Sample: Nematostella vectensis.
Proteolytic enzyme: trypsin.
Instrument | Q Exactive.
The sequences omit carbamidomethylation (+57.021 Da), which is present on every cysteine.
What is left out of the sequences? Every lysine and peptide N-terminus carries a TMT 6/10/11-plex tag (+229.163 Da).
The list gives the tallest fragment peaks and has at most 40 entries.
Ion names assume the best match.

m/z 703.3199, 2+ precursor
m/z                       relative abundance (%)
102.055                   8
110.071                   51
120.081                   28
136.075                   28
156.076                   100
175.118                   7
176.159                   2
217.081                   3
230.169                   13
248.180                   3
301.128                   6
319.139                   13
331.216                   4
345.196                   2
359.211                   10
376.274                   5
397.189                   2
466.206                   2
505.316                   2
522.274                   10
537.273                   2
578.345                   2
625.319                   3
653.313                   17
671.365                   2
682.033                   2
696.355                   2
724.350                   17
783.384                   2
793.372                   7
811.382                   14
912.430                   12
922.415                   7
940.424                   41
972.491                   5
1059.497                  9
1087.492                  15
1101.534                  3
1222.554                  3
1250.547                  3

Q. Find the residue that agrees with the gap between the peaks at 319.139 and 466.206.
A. A residue mass of 147.068, that of phenylalanine (F), matches the observed gap of 147.067.

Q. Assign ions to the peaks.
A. 156.076 is y1, 319.139 is y2, 466.206 is y3, 359.211 is b1, 522.274 is b2, 653.313 is b3, 724.350 is b4, 811.382 is b5, 940.424 is b6, 1087.492 is b7, 1250.547 is b8, 301.128 is y2-H2O, 793.372 is b5-H2O, 922.415 is b6-H2O, 331.216 is a1, 625.319 is a3, 696.355 is a4, 783.384 is a5, 912.430 is a6, 1059.497 is a7, 1222.554 is a8, 217.081 is internal SE, 102.055 is immonium E, 110.071 is immonium H, 120.081 is immonium F, 136.075 is immonium Y, 230.169 is whole tag

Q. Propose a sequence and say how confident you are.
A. EYMASEFYH (very high, 99%)

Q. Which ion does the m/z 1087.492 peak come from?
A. Ion: b7. m/z: 1087.492. Corresponds to the first 7 residues (EYMASEF), charge 1+.

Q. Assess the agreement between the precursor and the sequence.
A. The m/z should be 703.3184 in theory, so the error is +2.1 ppm.